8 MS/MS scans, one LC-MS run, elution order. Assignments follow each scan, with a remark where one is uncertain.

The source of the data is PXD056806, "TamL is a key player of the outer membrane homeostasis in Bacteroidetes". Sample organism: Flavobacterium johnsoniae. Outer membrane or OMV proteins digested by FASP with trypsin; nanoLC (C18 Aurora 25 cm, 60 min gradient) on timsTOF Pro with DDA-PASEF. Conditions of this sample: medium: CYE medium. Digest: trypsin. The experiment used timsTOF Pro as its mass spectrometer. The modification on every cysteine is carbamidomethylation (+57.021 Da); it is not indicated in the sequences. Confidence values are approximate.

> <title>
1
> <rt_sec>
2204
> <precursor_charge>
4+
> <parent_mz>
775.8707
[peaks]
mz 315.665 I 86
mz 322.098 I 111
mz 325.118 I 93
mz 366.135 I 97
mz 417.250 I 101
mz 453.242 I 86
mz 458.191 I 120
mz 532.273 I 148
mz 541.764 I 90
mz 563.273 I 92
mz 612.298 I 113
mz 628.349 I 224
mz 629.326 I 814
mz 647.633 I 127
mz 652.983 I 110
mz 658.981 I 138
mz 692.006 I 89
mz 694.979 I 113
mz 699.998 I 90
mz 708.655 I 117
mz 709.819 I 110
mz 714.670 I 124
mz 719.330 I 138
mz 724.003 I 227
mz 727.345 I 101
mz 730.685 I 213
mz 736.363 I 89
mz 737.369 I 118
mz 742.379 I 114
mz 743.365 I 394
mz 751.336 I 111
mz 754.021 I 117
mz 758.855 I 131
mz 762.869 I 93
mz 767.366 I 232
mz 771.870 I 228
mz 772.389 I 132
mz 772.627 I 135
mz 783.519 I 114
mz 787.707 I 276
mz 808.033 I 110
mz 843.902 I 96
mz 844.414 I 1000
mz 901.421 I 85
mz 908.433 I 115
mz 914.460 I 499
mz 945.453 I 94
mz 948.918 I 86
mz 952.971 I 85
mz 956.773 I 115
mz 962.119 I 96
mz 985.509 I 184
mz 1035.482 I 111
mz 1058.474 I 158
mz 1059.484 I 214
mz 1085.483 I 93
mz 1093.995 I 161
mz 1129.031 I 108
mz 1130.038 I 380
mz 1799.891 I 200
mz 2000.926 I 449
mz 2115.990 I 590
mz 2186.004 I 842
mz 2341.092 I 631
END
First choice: TTAQIHTNYRDGLDVNSNNAATNPN[Deamidated]GVNK, weak, 45%; TTAQIHTNYRDGLDVNSNNAATNPNGVN[Deamidated]K, very weak, 10%; TTAQ[Deamidated]IHTNYRDGLDVNSNNAATNPNGVNK, very weak, 5%
These differ only in where the modification sits.
Annotation (first sequence): 417.250: y4 | 532.273: y5 | 541.764: y11-18^2+ | 612.298: y6-17 | 629.326: y6 | 736.363: b13^2+ | 743.365: y7 | 844.414: y8 | 1129.031: b21^2+ | 1799.891: b16 | 2000.926: b18 | 2186.004: b20 | 2341.092: b22-17

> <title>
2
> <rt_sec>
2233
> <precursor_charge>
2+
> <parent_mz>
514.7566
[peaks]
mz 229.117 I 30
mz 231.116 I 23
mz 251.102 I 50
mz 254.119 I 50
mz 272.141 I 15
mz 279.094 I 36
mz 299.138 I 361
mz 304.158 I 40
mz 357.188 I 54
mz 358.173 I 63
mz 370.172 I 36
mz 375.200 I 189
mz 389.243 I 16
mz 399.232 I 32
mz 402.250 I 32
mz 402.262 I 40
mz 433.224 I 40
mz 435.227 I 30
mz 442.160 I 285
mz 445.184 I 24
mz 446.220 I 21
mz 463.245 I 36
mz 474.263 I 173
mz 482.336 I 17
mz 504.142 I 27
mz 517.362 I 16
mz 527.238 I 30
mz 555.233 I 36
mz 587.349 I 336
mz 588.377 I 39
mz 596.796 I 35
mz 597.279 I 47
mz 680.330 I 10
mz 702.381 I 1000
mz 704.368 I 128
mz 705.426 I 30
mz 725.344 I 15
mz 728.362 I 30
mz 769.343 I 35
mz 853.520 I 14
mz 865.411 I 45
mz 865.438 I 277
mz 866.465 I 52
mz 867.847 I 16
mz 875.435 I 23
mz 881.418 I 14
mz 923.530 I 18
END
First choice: YYDIVAER, very strong, 99%
Annotation: 229.117: int(DI) | 251.102: int(YD-28) | 279.094: int(YD) | 299.138: a2 | 304.158: y2 | 357.188: y3-18 | 358.173: y3-17 | 375.200: y3 | 433.224: y7^2+ | 442.160: b3 | 474.263: y4 | 587.349: y5 | 702.381: y6 | 725.344: b6 | 865.438: y7

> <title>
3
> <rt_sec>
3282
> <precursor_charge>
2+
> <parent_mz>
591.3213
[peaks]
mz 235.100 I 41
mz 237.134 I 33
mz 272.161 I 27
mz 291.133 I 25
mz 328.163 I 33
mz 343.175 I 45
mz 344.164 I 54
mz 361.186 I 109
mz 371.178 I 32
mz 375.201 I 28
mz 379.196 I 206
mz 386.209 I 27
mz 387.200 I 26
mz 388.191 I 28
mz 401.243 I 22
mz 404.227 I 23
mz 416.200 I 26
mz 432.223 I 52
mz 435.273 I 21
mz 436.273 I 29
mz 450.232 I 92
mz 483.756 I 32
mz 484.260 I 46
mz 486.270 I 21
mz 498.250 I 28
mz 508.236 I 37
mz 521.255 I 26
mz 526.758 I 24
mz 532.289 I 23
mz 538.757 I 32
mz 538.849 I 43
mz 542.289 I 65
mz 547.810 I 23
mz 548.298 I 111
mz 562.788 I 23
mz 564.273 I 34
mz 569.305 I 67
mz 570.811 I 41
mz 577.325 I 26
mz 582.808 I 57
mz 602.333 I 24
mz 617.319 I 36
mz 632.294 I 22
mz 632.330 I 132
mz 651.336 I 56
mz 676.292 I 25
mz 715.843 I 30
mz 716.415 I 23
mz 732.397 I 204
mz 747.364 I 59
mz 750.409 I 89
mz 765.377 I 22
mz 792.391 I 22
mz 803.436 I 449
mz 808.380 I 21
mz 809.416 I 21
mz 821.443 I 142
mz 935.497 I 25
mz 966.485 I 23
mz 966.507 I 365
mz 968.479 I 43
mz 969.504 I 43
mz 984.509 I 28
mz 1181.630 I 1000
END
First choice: no peptide assigned

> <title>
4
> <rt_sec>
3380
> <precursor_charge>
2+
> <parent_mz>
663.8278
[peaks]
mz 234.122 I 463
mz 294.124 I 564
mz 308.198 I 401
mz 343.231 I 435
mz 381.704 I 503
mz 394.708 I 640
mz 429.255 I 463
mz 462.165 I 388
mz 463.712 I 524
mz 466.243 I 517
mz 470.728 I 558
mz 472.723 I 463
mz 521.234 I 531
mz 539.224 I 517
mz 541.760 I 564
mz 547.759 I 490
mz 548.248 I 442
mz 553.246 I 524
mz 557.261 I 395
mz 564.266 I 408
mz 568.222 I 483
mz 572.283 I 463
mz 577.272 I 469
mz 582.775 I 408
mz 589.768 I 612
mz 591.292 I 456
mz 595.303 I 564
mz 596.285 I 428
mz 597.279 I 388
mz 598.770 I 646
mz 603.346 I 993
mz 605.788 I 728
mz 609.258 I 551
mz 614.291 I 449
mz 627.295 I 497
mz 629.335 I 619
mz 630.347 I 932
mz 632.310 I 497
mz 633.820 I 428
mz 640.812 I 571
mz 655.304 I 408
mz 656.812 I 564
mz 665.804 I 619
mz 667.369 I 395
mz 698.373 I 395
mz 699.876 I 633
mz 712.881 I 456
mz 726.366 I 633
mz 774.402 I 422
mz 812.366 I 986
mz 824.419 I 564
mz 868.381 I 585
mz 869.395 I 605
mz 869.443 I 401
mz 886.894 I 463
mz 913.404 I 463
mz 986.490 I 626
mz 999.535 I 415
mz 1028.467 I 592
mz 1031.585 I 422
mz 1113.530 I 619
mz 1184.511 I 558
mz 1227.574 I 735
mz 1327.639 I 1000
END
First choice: VNSLTNTN[Deamidated]TYAK, weak, 60%; VNSLTN[Deamidated]TNTYAK, very weak, 5%
These differ only in where the modification sits.
Annotation (first sequence): 557.261: y10^2+ | 597.279: y5 | 605.788: y11-17^2+ | 614.291: y11^2+ | 655.304: precursor-17^2+ | 812.366: y7 | 913.404: y8 | 1113.530: y10 | 1227.574: y11

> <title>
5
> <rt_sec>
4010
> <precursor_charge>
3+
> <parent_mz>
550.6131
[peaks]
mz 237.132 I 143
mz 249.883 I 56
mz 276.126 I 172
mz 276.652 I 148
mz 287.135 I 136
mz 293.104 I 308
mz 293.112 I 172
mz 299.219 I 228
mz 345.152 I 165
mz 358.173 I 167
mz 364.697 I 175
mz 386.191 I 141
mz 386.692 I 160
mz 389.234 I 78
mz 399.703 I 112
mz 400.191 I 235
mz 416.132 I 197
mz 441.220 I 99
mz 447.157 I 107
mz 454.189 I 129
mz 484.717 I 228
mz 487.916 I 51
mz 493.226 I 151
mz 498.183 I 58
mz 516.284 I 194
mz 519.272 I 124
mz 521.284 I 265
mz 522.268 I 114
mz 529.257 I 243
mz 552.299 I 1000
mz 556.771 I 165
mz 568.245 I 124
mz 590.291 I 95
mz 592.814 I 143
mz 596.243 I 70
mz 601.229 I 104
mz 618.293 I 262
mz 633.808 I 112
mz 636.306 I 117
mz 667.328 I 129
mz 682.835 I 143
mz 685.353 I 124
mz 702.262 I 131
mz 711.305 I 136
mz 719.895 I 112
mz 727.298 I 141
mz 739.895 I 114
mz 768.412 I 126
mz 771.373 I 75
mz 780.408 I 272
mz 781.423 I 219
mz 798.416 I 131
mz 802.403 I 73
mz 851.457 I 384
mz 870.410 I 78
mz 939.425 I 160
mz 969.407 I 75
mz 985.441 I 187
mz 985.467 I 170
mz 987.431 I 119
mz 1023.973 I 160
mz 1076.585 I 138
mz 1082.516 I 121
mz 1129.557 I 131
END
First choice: NGLVHN[Deamidated]YADLYELK, weak, 50%; N[Deamidated]GLVHNYADLYELK, weak, 45%
These differ only in where the modification sits.
Annotation (first sequence): 276.652: y4^2+ | 389.234: y3 | 400.191: b7^2+ | 484.717: b9-17^2+ | 493.226: b9^2+ | 521.284: b5 | 552.299: y4 | 556.771: y9-17^2+ | 618.293: b6-18 | 633.808: y10^2+ | 636.306: b6 | 780.408: y6 | 851.457: y7 | 870.410: b8 | 985.441: b9 | 1129.557: y9

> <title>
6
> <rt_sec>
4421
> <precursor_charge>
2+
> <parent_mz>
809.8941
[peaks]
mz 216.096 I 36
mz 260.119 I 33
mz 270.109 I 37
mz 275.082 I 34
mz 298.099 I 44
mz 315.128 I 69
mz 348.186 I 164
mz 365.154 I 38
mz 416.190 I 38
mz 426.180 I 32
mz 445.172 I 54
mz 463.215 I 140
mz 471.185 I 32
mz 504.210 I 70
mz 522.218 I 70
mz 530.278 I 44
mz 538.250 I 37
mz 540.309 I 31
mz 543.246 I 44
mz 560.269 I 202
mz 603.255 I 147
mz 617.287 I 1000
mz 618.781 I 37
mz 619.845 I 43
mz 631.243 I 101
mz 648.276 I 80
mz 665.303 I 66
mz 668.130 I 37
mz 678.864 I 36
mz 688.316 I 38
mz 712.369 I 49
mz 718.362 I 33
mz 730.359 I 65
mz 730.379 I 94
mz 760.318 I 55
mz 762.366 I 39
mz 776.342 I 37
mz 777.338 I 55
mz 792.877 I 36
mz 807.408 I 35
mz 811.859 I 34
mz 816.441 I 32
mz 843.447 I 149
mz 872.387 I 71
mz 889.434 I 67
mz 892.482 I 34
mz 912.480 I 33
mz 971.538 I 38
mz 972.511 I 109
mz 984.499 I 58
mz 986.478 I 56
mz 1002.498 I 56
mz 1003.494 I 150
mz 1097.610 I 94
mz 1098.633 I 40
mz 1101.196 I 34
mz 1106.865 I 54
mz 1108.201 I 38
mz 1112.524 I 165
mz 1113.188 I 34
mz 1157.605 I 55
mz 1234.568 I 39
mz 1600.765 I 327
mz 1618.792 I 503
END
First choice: QGEFWQLIGPN[Deamidated]GSGK, very strong, 98%
Annotation: 270.109: int(GPN[Deamidated]) | 298.099: b3-17 | 315.128: b3 | 348.186: y4 | 445.172: b4-17 | 463.215: y5 | 543.246: y6-17 | 560.269: y6 | 617.287: y7 | 631.243: b5-17 | 648.276: b5 | 712.369: y8-18 | 730.379: y8 | 776.342: b6 | 843.447: y9 | 872.387: b7-17 | 889.434: b7 | 984.499: b8-18 | 1002.498: b8 | 1157.605: y11 | 1618.792: precursor

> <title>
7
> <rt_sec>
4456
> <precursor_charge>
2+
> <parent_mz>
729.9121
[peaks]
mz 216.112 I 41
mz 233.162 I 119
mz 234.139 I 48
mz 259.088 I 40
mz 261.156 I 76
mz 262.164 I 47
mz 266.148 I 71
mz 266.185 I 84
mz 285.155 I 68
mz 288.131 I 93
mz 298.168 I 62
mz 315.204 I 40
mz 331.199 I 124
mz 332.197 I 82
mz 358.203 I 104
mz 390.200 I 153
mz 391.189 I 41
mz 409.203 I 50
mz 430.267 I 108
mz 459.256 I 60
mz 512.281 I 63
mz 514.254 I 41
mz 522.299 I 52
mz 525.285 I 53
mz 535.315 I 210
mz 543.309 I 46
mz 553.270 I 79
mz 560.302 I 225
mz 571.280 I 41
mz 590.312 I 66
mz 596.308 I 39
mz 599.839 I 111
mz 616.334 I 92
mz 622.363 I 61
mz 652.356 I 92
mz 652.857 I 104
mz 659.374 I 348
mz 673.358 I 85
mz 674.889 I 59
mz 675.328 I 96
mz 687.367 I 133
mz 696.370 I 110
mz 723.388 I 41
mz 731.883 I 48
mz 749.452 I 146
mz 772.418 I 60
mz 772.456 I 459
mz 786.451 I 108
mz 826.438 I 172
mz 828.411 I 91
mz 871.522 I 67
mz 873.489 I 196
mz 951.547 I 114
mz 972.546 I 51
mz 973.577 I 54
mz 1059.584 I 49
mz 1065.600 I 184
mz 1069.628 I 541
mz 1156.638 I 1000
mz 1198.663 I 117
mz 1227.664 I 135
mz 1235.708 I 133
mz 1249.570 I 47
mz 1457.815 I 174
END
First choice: FIEPTVIVTTNPK, very strong, 99%
Annotation: 233.162: a2 | 261.156: b2 | 358.203: y3 | 390.200: b3 | 459.256: y4 | 535.315: y10^2+ | 560.302: y5 | 599.839: y11^2+ | 659.374: y6 | 687.367: b6 | 772.456: y7 | 871.522: y8 | 1069.628: y10 | 1198.663: y11

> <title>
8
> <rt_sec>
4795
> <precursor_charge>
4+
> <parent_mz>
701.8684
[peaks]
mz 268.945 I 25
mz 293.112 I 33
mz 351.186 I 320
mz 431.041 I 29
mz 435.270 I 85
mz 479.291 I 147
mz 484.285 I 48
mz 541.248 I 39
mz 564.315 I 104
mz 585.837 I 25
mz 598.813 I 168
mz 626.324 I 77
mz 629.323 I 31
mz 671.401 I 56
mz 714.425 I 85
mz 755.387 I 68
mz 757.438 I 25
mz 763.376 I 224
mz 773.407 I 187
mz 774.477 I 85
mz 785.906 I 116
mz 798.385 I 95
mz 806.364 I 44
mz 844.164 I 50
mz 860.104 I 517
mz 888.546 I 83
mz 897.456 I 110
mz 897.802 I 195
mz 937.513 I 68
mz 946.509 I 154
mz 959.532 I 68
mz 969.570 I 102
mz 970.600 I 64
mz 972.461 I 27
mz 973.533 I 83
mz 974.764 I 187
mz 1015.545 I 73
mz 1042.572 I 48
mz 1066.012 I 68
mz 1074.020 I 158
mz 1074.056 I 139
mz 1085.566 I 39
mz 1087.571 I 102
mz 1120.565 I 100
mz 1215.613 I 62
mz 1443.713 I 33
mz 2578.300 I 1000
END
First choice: LLGFVKPN[Deamidated]VTEYEVEAELAHEFIR, moderate, 65%
Annotation: 293.112: int(EY) | 351.186: y5^2+ | 435.270: y3 | 564.315: y4 | 598.813: y10-18^2+ | 755.387: y6-17 | 860.104: y22^3+ | 897.802: y23^3+ | 969.570: b9 | 1074.020: y18^2+ | 1085.566: y9 | 2578.300: y22